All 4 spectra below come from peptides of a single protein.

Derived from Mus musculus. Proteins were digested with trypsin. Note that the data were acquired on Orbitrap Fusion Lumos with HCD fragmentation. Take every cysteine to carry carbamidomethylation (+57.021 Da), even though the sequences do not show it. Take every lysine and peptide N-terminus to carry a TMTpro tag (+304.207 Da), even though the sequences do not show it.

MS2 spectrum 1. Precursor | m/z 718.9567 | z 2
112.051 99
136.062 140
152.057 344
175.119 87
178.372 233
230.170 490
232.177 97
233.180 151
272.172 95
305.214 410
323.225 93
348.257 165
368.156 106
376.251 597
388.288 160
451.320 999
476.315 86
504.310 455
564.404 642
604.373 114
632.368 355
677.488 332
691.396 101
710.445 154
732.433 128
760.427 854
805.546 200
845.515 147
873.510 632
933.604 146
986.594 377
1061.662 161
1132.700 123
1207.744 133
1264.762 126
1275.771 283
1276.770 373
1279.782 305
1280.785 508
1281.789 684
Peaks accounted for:
- y1, 451.320
- y2, 564.404
- y3, 677.488
- y4, 805.546
- y5, 933.604
- y6, 1061.662
- b1, 376.251
- b2, 504.310
- b3, 632.368
- b4, 760.427
- b5, 873.510
- b6, 986.594
- a1, 348.257
- a2, 476.315
- a3, 604.373
- a4, 732.433
- a5, 845.515
- precursor-NH3(2+), 710.445
- cleaved tag, 305.214
Top candidate: AQQQILK (confidence 0.99)

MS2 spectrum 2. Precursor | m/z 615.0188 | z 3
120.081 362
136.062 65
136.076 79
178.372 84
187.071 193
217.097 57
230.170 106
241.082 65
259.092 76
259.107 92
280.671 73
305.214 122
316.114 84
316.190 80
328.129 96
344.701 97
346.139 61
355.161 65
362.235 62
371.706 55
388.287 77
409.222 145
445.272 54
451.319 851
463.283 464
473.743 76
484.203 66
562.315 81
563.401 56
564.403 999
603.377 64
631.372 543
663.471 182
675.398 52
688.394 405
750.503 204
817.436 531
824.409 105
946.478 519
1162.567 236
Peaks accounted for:
- y1, 451.319
- y2, 564.403
- y3, 663.471
- y4, 750.503
- b1, 362.235
- b2, 463.283
- b4, 631.372
- b5, 688.394
- b6, 817.436
- b7, 946.478
- b2-H2O, 445.272
- b9-H2O, 1162.567
- a4, 603.377
- internal-GE, 187.071
- internal-EE-H2O, 241.082
- internal-EE, 259.092
- internal-GEE, 316.114
- internal-PAGE, 355.161
- internal-PAGEE, 484.203
- immonium F, 120.081
- cleaved tag, 305.214
Top candidate: GTPAGEEFSVLK (confidence 0.99)

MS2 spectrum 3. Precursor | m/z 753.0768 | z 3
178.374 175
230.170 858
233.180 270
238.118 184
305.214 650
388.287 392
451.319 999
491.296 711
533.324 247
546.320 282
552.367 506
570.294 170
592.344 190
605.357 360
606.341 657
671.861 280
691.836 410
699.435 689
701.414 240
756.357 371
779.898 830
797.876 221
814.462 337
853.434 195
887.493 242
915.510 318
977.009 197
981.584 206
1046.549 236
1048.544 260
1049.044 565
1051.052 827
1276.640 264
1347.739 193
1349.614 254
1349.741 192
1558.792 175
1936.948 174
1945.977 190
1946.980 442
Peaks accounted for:
- y1, 451.319
- y2, 552.367
- y3, 699.435
- y4, 814.462
- y5, 915.510
- y6, 1046.549
- y8, 1276.640
- b3, 981.584
- b3(2+), 491.296
- b5(2+), 606.341
- b6(2+), 671.861
- b8, 1558.792
- b8(2+), 779.898
- b9(2+), 853.434
- cleaved tag, 305.214
Top candidate: KEDTEMTDFTK (confidence 0.99)

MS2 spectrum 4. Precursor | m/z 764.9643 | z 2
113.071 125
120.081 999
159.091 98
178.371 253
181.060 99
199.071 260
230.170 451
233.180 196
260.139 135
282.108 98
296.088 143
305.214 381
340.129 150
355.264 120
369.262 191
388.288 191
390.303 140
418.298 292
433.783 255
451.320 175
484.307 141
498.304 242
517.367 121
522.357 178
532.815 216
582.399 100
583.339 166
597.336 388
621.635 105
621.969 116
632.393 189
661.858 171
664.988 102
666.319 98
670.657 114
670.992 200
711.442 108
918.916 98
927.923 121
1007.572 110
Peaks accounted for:
- y1, 451.320
- y2, 522.357
- b1, 418.298
- b2, 517.367
- b3, 632.393
- b6, 1007.572
- a1, 390.303
- immonium F, 120.081
- cleaved tag, 305.214
Top candidate: LVDFLDAK (confidence 0.99)

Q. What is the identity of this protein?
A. Serpin I2 (Serpini2, Q9JK88).

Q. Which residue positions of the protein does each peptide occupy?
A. AQQQILK (67-73), GTPAGEEFSVLK (79-90), LVDFLDAK (137-144), KEDTEMTDFTK (195-205).

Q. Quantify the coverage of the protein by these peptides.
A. 9% of the sequence (38 out of 405 residues).